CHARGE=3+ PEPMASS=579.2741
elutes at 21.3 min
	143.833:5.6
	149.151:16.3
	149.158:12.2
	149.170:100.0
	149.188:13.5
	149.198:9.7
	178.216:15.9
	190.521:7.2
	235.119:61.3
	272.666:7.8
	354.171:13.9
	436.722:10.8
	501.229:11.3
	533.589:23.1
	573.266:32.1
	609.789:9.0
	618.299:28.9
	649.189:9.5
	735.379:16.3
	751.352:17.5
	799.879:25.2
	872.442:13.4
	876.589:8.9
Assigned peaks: 735.38 y(7), 872.44 y(8) +H, 436.72 y(8)++, 618.30 y(11)++ +PHE, 751.35 y(13)++ +HE, 799.88 y(14)++ +P, 533.59 y(14)+++, 235.12 b(2) +HP, 609.79 y(11)-NH3++, 354.17 b(3)-H2O, 573.27 p-H2O+++
Hits: {"HPHEPHEHGRPPPPD": "fairly confident"}
Chemical formula: C76H106N26O22; Explained intensity: 54%; Backbone bonds with an ion: 5 of 14; Observed mass: 1734.800 Da; Termini: one end was not made by the enzyme; Order not shown by the fragments: H3-E4, P5-E7, G9-D15

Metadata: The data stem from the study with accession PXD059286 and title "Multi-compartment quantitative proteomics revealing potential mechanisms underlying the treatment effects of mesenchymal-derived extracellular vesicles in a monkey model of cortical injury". The sample is from Macaca mulatta. Sample details: material: depleted plasma; health: cortical injury of primary motor cortex; time: 14 days after injury (before second infusion). Enzymatic digestion was performed using trypsin. Instrument and fragmentation method: Orbitrap Fusion Lumos, HCD.